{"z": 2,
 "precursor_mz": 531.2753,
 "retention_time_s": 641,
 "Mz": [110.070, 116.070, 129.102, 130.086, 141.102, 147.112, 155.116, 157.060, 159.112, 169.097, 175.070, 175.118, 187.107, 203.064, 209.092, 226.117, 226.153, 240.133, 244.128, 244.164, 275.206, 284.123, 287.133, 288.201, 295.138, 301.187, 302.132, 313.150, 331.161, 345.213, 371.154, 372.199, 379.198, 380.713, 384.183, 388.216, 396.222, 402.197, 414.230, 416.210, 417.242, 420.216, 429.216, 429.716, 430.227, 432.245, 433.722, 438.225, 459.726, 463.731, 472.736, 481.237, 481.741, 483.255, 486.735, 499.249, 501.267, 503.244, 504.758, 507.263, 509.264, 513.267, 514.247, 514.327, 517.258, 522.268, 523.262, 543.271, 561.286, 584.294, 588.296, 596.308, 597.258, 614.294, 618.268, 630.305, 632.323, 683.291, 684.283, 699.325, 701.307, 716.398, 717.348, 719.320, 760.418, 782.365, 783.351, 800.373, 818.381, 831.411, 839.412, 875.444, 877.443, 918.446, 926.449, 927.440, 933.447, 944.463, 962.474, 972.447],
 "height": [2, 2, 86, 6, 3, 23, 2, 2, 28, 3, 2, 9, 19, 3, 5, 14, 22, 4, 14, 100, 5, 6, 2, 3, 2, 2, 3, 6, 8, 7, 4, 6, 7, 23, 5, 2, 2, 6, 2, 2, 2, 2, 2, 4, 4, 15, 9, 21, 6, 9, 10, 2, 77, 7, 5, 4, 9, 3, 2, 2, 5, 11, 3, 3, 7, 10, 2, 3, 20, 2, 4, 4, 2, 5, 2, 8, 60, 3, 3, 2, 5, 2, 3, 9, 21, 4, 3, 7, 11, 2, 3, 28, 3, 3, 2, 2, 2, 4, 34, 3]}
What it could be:
1) VSDKAESTPK (prob. 99%)
PTMs: none
Molecular formula: C44H76N12O18
Monoisotopic mass: 1060.5401 Da
Precursor error: -3.8 ppm
Fragment annotation:
147.112: y1
244.164: y2
345.213: y3
432.245: y4
561.286: y5
632.323: y6
760.418: y7
380.713: y7 2+
875.444: y8
438.225: y8 2+
962.474: y9
481.741: y9 2+
187.107: b2
302.132: b3
430.227: b4
501.267: b5
630.305: b6
818.381: b8
129.102: y1-H2O
130.086: y1-NH3
226.153: y2-H2O
414.230: y4-H2O
543.271: y5-H2O
372.199: y7-NH3 2+
429.216: y8-H2O 2+
429.716: y8-NH3 2+
944.463: y9-H2O
472.736: y9-H2O 2+
169.097: b2-H2O
284.123: b3-H2O
483.255: b5-H2O
699.325: b7-H2O
800.373: b8-H2O
159.112: a2
522.268: parent-H2O 2+
175.070: internal SD-CO
203.064: internal SD
244.128: internal DK
313.150: internal SDK-H2O
331.161: internal SDK
402.197: internal SDKA
416.210: internal KAES

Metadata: The peptides come from proteins digested with trypsin. Measured on Orbitrap Exploris 480 (HCD).